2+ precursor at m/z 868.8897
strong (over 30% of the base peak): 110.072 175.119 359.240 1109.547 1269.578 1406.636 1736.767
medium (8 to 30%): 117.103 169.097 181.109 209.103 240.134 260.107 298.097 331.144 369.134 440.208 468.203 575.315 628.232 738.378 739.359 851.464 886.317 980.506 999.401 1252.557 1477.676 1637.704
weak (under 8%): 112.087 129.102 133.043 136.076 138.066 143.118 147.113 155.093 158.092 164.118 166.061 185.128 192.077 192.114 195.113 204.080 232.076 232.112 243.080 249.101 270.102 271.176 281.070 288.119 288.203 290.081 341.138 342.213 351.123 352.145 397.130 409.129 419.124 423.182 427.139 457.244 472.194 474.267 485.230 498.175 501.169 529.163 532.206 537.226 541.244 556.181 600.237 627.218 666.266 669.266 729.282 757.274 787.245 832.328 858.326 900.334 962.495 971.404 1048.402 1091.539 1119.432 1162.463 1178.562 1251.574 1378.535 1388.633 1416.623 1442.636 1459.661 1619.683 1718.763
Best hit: VC(+57.02)AHC(+57.02)EELYTDALR (secure)
Intensity explained: 85% | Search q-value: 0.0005
Assigned peaks: imm H 110.072, imm R-NH3 112.087, imm C(cam) 133.043, imm Y 136.076, y1-NH3 158.092, y1 175.119, int. AH-CO 181.109, int. AL 185.128, int. C(+57.02)A-CO 204.080, int. AH 209.103, int. C(+57.02)A 232.076, a2 232.112, b2 260.107, int. HC(+57.02)-CO 270.102, y2-NH3 271.176, int. TDA 288.119, y2 288.203, int. C(+57.02)E 290.081, int. HC(+57.02) 298.097, b3 331.144, y3-NH3 342.213, y3 359.240, int. C(+57.02)AH 369.134, int. HC(+57.02)E-H2O 409.129, int. C(+57.02)EE 419.124, int. HC(+57.02)E 427.139, a4 440.208, y4-NH3 457.244, b4 468.203, y4 474.267, int. AHC(+57.02)E 498.175, int. C(+57.02)AHC(+57.02) 529.163, int. C(+57.02)EEL 532.206, int. HC(+57.02)EE 556.181, y5 575.315, a5 600.237, b5 628.232, a6 729.282, y6 738.378, b6 757.274, y7 851.464, a7 858.326, b7 886.317, y8-H2O 962.495, a8 971.404, y8 980.506, b8 999.401, y9-H2O 1091.539, y9 1109.547, b9 1162.463, y10-H2O 1251.574, y10-NH3 1252.557, y10 1269.578, b11 1378.535, y11-H2O 1388.633, y11 1406.636, y12-H2O 1459.661, y12 1477.676, y13-H2O 1619.683, y13 1637.704, prec 1736.767

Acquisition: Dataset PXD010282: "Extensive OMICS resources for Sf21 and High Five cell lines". The study's record names Spodoptera frugiperda and Trichoplusia ni. Recorded for this sample: strain: Sf21; material: cells; extract: tryptic peptides, high pH reversed-phase prefractionated; method: MaxQuant Andromeda peak list, HCD FTMS. The peptides come from proteins digested with trypsin. Fragment peaks have been charge-reduced to 1+ wherever their charge could be determined.